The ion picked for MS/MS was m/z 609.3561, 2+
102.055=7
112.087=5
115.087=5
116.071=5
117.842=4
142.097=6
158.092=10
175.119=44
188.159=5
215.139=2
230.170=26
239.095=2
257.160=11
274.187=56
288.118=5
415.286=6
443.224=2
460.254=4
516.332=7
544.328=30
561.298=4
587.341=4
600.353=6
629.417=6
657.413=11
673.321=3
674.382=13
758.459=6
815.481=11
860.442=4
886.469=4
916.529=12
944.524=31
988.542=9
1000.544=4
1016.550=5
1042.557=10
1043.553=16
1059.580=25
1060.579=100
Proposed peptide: [TMT6plex]-KGEITGEVR
Posterior probability: 85%
Next best: K[TMT6plex]GEITGEVR - 5%
Chemical formula: C49[13C]4H93N14[15N]O17
Error: -0.2 ppm
Explained intensity: 61%
Observed mass: 1216.698 Da
Order not shown by the fragments: none
Peak labels for the leading candidate:
- 102.055: Imm-E
- 112.087: Imm-R-17
- 158.092: y1-17
- 175.119: y1
- 215.139: int(IT)
- 230.170: cleaved tag
- 257.160: y2-17
- 274.187: y2
- 288.118: int(TGE)
- 415.286: b2
- 443.224: y4-17
- 460.254: y4
- 516.332: a3
- 544.328: b3
- 561.298: y5
- 600.353: parent-18^2
- 629.417: a4
- 657.413: b4
- 674.382: y6
- 758.459: b5
- 815.481: b6
- 860.442: y8
- 916.529: a7
- 944.524: b7

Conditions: Taxon: Homo sapiens. Sample details: strain: A549; material: cells; time: 3 days after transfection; medium: DMEM with 10% fetal calf serum; mixed conditions: siControl and siKMT9alpha knock-down, 4 replicates each. Digestion of the proteins employed trypsin. Acquired on Q Exactive with HCD.